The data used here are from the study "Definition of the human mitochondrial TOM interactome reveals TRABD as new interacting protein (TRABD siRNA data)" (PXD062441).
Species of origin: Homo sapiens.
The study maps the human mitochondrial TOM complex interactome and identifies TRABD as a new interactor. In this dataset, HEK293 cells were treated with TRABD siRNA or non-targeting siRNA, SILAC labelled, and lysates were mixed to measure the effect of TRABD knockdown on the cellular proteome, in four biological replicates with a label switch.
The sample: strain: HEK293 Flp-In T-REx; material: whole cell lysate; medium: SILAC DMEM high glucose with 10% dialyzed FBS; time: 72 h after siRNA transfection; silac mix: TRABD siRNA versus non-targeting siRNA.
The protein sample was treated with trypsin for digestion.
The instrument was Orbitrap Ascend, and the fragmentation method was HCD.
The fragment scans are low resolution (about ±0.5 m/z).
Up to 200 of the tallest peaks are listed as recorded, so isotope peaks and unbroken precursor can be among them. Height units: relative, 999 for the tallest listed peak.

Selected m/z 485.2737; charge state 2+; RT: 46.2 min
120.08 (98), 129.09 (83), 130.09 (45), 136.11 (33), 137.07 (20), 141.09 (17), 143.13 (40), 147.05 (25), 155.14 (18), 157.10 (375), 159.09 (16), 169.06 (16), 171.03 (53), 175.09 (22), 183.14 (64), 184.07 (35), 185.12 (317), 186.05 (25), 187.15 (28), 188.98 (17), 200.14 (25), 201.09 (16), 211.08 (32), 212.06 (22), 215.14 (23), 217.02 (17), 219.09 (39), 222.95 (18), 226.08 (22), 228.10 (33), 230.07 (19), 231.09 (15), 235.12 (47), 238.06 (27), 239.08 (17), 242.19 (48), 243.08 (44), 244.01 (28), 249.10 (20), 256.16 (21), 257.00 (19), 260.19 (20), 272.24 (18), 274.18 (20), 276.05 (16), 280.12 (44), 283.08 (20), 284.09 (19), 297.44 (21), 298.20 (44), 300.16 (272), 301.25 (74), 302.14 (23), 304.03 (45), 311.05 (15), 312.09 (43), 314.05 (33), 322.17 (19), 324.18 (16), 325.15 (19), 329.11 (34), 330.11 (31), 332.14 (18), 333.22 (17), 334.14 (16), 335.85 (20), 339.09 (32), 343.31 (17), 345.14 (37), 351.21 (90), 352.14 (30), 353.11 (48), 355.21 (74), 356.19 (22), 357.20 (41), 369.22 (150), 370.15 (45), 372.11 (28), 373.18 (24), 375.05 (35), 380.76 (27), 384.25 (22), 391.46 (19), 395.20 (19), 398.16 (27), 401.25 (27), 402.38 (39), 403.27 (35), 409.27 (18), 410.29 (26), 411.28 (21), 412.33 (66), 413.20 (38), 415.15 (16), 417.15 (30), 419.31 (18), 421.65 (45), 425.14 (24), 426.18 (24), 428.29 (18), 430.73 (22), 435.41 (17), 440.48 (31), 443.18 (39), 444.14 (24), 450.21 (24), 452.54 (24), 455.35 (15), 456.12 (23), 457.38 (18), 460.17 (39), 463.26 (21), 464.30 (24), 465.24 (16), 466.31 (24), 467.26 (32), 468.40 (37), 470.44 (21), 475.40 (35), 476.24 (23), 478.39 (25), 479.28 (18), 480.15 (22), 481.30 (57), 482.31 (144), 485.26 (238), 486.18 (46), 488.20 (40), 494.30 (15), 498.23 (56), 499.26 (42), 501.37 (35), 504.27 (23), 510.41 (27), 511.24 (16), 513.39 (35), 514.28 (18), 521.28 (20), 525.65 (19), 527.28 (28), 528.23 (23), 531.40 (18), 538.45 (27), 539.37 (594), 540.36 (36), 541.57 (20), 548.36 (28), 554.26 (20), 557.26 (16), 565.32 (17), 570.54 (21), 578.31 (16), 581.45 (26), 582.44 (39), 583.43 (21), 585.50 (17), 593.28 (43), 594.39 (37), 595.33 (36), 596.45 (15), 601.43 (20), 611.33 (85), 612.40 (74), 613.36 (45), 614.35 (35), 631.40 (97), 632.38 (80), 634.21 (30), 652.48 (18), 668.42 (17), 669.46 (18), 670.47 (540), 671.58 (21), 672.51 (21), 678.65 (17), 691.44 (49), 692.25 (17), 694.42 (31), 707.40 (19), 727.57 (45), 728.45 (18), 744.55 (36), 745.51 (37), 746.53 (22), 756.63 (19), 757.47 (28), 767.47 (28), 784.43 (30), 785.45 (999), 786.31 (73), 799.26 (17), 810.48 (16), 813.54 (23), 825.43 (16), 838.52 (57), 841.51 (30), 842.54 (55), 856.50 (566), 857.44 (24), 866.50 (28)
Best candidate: LADMGIAIR[Label:13C(6)15N(4)]
Confidence in the match: 0.99
Other contenders: none found
Modifications: a heavy SILAC label on R9
Chemical formula: C35[13C]6H74N8[15N]4O12S
Error: -2.5 ppm
Bonds covered: 7 of 8
Protein match: RNA-splicing ligase RtcB homolog (RTCB, Q9Y3I0)
Position in protein: 452-460
Taxon: Homo sapiens
Observed mass: 968.533 Da
Order not fixed by the main ion series: I8-R9
Marked peaks: 298.20 = y2 | 369.22 = y3 | 482.31 = y4 | 539.37 = y5 | 670.47 = y6 | 785.45 = y7 | 856.50 = y8 | 300.16 = b3 | 488.20 = b5 | 351.21 = y3-18 | 157.10 = a2 | 185.12 = y1 or b2 | 370.15 = y3 isotope | 540.36 = y5 isotope | 671.58 = y6 isotope | 786.31 = y7 isotope | 857.44 = y8 isotope